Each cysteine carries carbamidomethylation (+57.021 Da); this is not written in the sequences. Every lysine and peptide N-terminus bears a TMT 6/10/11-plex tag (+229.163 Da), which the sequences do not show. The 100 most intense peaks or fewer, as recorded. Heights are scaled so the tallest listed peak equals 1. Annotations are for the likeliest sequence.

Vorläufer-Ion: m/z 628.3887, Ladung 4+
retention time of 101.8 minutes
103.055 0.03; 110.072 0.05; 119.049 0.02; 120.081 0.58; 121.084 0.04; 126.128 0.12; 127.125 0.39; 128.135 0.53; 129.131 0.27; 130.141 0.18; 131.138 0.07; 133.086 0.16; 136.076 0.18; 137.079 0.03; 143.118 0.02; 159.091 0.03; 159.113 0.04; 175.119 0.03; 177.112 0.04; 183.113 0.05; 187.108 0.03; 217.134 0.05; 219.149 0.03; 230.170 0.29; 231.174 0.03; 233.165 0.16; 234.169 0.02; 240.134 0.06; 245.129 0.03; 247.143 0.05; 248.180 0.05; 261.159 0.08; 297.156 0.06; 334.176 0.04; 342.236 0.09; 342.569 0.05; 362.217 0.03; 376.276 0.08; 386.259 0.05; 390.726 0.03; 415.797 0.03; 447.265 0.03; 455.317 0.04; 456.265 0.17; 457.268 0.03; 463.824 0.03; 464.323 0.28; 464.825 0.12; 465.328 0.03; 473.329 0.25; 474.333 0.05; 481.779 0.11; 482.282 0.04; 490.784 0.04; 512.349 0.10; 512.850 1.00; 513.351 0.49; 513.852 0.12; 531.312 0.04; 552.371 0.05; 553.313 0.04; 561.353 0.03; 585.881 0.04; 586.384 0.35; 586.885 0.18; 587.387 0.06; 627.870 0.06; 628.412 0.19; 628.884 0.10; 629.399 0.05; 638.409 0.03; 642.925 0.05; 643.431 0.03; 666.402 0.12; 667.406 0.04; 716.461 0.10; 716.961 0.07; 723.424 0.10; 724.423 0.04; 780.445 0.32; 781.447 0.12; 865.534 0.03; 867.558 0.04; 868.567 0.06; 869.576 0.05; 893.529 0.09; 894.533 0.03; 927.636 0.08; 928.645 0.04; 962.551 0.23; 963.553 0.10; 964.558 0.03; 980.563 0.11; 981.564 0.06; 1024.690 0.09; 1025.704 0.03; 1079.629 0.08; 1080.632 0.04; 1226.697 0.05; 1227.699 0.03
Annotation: 376.276 -> y1+ +K, 473.329 -> y2+ +P, 415.797 -> y3++ +K, 927.636 -> y4+ +P, 464.323 -> y4++, 1024.690 -> y5+ +P, 512.850 -> y5++, 342.236 -> y5+++, 586.384 -> y6++ +F, 642.925 -> y7++ +I, 716.461 -> y8++ +F, 456.265 -> b2+ +PE, 553.313 -> b3+ +P, 666.402 -> b4+ +L, 723.424 -> b5+ +G, 780.445 -> b6+ +G, 893.529 -> b7+ +L, 980.563 -> b8+ +S, 1079.629 -> b9+ +V, 1226.697 -> b10+ +F, 455.317 -> y2-H2O+, 962.551 -> b8-H2O+, 638.409 -> a4+, 865.534 -> a7+, 159.113 -> internal SV-CO, 187.108 -> internal SV, 217.134 -> internal FP-CO, 219.149 -> internal VF-CO, 233.165 -> internal FI-CO, 245.129 -> internal FP, 247.143 -> internal VF, 261.159 -> internal FI, 334.176 -> internal SVF, 552.371 -> internal PPK, 120.081 -> imm F, 230.170 -> intact tag, 126.128 -> reporter, 127.125 -> reporter, 128.135 -> reporter, 129.131 -> reporter, 130.141 -> reporter, 131.138 -> reporter, 121.084 -> imm F 13C, 231.174 -> intact tag 13C, 234.169 -> internal FI-CO 13C, 342.569 -> y5+++ 13C, 457.268 -> b2+ 13C, 464.825 -> y4++ 13C, 465.328 -> y4++ 13C2, 474.333 -> y2+ 13C, 513.351 -> y5++ 13C, 513.852 -> y5++ 13C2, 586.885 -> y6++ 13C, 587.387 -> y6++ 13C2, 643.431 -> y7++ 13C, 667.406 -> b4+ 13C, 716.961 -> y8++ 13C, 724.423 -> b5+ 13C, 781.447 -> b6+ 13C, 894.533 -> b7+ 13C, 928.645 -> y4+ 13C, 963.553 -> b8-H2O+ 13C, 964.558 -> b8-H2O+ 13C2, 981.564 -> b8+ 13C, 1080.632 -> b9+ 13C, 1227.699 -> b10+ 13C
Peptide matches:
#1 PEPLGGLSVFIFPPKPK | secure
Modified residues: only the fixed ones
Monoisotopic mass: 2509.5281 Da
Mass error: -1.0 ppm
Matched intensity: 82%
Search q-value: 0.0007
Observed mass: 2509.526 Da
Specificity: one end was not made by the enzyme
Residues the ladder does not order: P1-E2

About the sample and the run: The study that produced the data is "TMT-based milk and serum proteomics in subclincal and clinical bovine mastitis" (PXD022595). Organism of origin: Bos taurus. Sample conditions: material: serum. Digestion of the proteins employed trypsin. Instrument of acquisition: Q Exactive.